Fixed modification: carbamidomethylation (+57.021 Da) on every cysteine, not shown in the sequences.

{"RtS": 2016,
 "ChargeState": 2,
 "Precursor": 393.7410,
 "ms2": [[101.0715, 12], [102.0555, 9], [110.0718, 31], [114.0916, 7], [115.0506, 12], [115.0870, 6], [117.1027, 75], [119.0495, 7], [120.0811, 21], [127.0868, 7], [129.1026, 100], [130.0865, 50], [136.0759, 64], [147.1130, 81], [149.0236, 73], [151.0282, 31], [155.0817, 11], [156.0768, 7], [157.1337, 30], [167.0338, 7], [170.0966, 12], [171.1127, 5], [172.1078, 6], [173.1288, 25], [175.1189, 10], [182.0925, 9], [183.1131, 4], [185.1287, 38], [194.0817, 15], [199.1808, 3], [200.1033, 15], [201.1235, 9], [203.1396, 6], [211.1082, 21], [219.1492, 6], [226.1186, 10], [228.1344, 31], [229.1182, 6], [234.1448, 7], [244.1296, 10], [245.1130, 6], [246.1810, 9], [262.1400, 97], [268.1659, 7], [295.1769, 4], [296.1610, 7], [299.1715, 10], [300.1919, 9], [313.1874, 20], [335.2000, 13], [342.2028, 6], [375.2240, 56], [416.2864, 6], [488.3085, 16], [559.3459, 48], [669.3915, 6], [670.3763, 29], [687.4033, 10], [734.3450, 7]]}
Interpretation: VQALLDK
Probability: 99%
Not ruled out: -
Theoretical neutral mass: 785.4647 Da | Precursor error: +3.5 ppm | Protein match: Catalase (CAT, F7D854) | Residues: 529-535 | Species: Equus caballus | Precursor neutral mass: 785.467 Da | Order not shown by the fragments: none
Ions assigned: 147.1130 y1 +K | 262.1400 y2 +D | 375.2240 y3 +L | 488.3085 y4 +L | 559.3459 y5 +A | 687.4033 y6 +Q | 228.1344 b2 +VQ | 299.1715 b3 +A | 129.1026 y1-H2O | 130.0865 y1-NH3 | 244.1296 y2-H2O | 245.1130 y2-NH3 | 669.3915 y6-H2O | 670.3763 y6-NH3 | 335.2000 y6-H2O++ | 211.1082 b2-NH3 | 313.1874 QAL internal | 342.2028 LLD internal | 101.0715 immonium Q

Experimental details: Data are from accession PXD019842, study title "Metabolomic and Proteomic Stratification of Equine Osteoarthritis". Species sampled: Equus caballus. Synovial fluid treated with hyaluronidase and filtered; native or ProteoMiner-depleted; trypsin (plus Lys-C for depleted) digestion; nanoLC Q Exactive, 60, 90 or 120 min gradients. Recorded for this sample: material: synovial fluid; extract: ProteoMiner depleted. The digestion used trypsin. The peptides were measured on Q Exactive.